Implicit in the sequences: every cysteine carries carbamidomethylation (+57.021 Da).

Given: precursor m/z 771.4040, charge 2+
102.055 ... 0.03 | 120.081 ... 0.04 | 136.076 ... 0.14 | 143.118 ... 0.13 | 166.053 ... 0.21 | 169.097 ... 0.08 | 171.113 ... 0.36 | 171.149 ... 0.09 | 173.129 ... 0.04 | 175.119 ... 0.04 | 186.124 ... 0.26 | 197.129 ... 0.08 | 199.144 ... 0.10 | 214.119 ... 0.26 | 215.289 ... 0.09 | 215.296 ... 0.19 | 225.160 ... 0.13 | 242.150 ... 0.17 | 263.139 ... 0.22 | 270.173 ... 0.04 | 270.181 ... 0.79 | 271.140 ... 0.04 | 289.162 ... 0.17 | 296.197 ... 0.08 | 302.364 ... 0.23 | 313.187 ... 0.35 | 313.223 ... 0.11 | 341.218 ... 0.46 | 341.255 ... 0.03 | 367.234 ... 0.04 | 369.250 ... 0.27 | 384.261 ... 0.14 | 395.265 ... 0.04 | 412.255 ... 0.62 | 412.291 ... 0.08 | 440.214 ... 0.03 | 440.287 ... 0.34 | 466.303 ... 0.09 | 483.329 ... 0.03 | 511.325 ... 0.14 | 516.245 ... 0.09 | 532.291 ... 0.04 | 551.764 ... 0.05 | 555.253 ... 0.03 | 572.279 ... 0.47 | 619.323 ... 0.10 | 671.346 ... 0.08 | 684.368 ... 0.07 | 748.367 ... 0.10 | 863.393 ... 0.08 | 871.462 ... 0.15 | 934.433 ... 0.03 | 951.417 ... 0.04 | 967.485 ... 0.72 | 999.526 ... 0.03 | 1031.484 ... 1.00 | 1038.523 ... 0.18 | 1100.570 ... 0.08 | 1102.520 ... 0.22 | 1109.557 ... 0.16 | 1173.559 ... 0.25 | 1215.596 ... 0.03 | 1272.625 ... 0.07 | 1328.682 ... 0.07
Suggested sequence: AVVVAAPADESPLM[Oxidation]R (99%)
PTMs: oxidation on M14
Monoisotopic mass: 1540.7919 Da
Mass error: +1.0 ppm
Explained intensity: 55%
Backbone bonds with an ion: 11 of 14
Protein match: Flagellum-specific ATP synthase (fliI, A0AAN5PXJ6)
Location: 221-235
Organism: Legionella pneumophila
Neutral mass: 1540.793 Da
Stretches of unproven order: A1-V2, P12-M14
Peaks accounted for: 175.119 -> y1, 532.291 -> y4, 619.323 -> y5, 748.367 -> y6, 863.393 -> y7, 934.433 -> y8, 1031.484 -> y9, 516.245 -> y9++, 1102.520 -> y10, 551.764 -> y10++, 1173.559 -> y11, 1272.625 -> y12, 171.113 -> b2, 270.181 -> b3, 369.250 -> b4, 440.287 -> b5, 511.325 -> b6, 684.368 -> y6-CH4SO, 967.485 -> y9-CH4SO, 1038.523 -> y10-CH4SO, 1109.557 -> y11-CH4SO, 143.118 -> a2, 341.255 -> a4, 412.291 -> a5, 483.329 -> a6, 242.150 -> int. VAA, 341.218 -> int. VVAA, 102.055 -> immonium E

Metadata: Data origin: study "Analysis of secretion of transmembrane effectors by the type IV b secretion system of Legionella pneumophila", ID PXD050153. The specimen is from Legionella pneumophila. Proteolysis: trypsin. These are HCD spectra acquired on Q Exactive.